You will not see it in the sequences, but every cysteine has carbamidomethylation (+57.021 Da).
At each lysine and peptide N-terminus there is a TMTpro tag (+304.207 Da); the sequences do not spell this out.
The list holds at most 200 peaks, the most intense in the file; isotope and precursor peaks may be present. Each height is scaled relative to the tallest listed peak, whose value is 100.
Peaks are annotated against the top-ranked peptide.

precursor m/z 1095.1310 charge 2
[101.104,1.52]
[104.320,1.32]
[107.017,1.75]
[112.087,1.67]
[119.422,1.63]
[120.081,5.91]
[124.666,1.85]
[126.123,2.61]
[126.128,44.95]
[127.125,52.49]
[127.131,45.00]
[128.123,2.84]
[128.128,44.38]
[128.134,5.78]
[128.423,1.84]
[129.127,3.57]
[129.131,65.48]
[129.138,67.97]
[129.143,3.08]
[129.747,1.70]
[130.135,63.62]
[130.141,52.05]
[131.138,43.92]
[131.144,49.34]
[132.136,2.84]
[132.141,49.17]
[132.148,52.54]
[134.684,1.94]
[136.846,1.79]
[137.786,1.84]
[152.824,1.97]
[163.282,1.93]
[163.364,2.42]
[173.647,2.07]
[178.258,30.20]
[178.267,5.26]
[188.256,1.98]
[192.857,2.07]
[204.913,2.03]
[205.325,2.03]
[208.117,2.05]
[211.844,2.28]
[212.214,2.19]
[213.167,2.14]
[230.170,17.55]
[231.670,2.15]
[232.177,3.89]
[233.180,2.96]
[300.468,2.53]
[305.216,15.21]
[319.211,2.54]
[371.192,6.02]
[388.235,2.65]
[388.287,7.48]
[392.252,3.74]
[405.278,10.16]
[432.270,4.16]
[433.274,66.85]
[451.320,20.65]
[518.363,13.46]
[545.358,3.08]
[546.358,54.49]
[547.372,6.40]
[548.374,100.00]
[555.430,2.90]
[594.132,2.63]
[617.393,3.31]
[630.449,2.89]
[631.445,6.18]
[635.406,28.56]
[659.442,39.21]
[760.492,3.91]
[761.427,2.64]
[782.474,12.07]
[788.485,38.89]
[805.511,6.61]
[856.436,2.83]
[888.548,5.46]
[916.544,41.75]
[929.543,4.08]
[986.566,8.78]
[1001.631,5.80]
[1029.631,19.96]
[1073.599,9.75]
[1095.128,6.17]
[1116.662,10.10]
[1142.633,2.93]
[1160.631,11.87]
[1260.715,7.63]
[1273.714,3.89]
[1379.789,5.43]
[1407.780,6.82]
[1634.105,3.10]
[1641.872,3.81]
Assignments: 548.374: y2, 129.138: reporter, 433.274: b1, 129.131: reporter, 130.135: reporter, 546.358: b2, 132.148: reporter, 127.125: reporter, 130.141: reporter, 131.144: reporter, 132.141: reporter, 127.131: reporter, 126.128: reporter, 128.128: reporter, 131.138: reporter, 916.544: b5, 659.442: b3, 788.485: b4, 635.406: y3, 451.320: y1, 1029.631: b6, 305.216: whole tag, 518.363: a2, 782.474: y4, 1160.631: y8, 405.278: a1, 1116.662: b7, 1073.599: y7, 986.566: y6, 1260.715: b9, 1407.780: b10, 631.445: a3, 1095.128: parent^2+, 371.192: internal IEQ, 120.081: Imm-F, 1001.631: a6, 128.134: reporter, 888.548: a5, 1379.789: a10, 929.543: y5, 760.492: a4, 1273.714: y9, 1641.872: b12, 129.127: reporter, 617.393: y3-18, 129.143: reporter, 128.123: reporter, 132.136: reporter, 126.123: reporter
Proposed sequence: QIIEQLSSGFFSPK (confidence 99%)
PTMs: only the fixed ones
Chemical formula: C89[13C]14H163N19[15N]4O28
Calculated mass: 2188.2389 Da
Error: +3.9 ppm
Explained intensity: 88%
Cleavages seen: 13 of 13
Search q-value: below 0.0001
Precursor neutral mass: 2188.247 Da

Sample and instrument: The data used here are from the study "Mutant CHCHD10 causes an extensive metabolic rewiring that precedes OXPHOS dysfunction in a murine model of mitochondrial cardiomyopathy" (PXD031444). This one is from Mus musculus. Recorded for this sample: material: heart. Enzyme: trypsin. Instrument: Orbitrap Fusion Lumos (fragmentation by HCD).